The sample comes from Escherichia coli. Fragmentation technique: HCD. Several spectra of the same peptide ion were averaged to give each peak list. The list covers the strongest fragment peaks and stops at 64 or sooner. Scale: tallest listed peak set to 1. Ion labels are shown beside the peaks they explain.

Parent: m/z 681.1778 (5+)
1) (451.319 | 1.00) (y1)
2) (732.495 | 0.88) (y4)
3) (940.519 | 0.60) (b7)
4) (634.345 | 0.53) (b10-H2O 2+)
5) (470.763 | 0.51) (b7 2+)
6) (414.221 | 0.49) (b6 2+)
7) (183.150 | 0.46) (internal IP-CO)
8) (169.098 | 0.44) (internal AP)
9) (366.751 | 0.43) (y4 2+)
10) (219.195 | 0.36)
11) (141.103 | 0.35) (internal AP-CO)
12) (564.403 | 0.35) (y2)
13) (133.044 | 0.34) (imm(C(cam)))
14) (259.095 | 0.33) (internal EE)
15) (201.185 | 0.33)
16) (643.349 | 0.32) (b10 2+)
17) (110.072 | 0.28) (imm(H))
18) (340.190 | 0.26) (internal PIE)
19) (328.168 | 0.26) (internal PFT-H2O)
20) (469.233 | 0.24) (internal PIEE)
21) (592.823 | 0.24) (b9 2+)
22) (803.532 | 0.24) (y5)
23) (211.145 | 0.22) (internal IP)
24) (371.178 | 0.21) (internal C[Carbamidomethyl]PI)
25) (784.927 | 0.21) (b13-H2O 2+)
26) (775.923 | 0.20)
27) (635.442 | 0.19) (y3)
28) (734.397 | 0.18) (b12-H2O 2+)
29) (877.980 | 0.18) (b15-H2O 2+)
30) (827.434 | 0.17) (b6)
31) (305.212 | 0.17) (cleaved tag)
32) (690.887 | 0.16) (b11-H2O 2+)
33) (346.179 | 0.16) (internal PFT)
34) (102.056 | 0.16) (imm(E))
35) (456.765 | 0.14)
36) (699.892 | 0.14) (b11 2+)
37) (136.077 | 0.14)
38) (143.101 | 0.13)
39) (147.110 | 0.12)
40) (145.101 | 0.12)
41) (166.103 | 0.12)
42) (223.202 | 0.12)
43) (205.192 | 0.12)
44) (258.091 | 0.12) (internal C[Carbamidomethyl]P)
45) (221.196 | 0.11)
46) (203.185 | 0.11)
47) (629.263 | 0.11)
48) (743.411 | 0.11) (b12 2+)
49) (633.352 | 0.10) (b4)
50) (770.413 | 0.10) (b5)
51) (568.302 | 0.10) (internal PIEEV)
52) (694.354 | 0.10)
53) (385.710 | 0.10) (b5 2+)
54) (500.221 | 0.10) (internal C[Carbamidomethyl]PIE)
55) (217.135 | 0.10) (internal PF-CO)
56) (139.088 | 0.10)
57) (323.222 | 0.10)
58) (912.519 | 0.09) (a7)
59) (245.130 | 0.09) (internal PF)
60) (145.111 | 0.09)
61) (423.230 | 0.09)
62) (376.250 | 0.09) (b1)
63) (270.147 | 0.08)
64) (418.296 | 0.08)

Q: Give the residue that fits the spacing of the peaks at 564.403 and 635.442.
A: Peak-to-peak difference 71.039; matches alanine (A), residue mass 71.037.

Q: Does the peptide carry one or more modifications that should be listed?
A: Yes: an iTRAQ 8-plex tag on the N-terminus, carbamidomethylation on C17 and an iTRAQ 8-plex tag on K27.

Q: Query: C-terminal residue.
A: That is lysine (K).

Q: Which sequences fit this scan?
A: [iTRAQ8plex]-AADAHGIPFTLSTVSVC[Carbamidomethyl]PIEEVAPAIK[iTRAQ8plex]
Conf.: 99%

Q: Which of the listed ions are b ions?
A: b1, b4, b5, b6, b7, b9, b10, b11 and b12.

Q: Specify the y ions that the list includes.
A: y1, y2, y3, y4 and y5.